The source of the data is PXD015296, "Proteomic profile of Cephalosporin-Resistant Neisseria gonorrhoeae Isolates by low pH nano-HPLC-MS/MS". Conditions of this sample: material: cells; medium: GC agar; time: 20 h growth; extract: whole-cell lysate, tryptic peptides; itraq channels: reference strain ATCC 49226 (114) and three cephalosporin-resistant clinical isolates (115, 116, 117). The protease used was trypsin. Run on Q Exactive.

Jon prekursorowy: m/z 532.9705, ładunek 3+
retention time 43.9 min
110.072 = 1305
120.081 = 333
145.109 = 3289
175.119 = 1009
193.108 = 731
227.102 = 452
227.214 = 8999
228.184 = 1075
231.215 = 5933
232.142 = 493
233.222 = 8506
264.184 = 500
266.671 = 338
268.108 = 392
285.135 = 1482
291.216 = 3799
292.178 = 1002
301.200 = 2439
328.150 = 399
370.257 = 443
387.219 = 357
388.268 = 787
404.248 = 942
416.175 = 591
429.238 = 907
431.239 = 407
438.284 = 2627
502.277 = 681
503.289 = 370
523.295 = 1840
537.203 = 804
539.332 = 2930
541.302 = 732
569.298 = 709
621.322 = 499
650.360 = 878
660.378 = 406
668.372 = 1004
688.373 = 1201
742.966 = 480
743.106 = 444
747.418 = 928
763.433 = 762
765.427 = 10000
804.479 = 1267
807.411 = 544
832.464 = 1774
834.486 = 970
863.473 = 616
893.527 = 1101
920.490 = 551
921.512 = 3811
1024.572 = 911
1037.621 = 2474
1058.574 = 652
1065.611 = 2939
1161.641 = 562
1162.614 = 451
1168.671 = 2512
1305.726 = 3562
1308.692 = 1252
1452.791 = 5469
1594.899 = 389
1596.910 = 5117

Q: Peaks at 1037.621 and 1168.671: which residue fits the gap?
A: Observed 131.050, residue mass 131.040, matched to methionine (M).

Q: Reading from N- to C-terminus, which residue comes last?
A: The residue is lysine (K).

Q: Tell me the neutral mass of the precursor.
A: 1595.890 Da, the result of (m/z minus 1.00728) times 3.

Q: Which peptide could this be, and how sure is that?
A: (itraq4)-FHMK(itraq4)PETFK(itraq4) (0.99)

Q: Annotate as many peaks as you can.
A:
- y1, 291.216
- y2, 438.284
- y3, 539.332
- y4, 668.372
- y5, 765.427
- y6, 1037.621
- y7, 1168.671
- y8, 1305.726
- b1, 292.178
- b2, 429.238
- b6, 1058.574
- y4-H2O, 650.360
- y5-H2O, 747.418
- a1, 264.184
- internal-PET, 328.150
- internal-HMK(itraq4), 541.302
- imm(H), 110.072
- imm(F), 120.081
- cleaved tag, 145.109

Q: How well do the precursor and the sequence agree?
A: Error in ppm: +2.3 (calculated m/z 532.9693).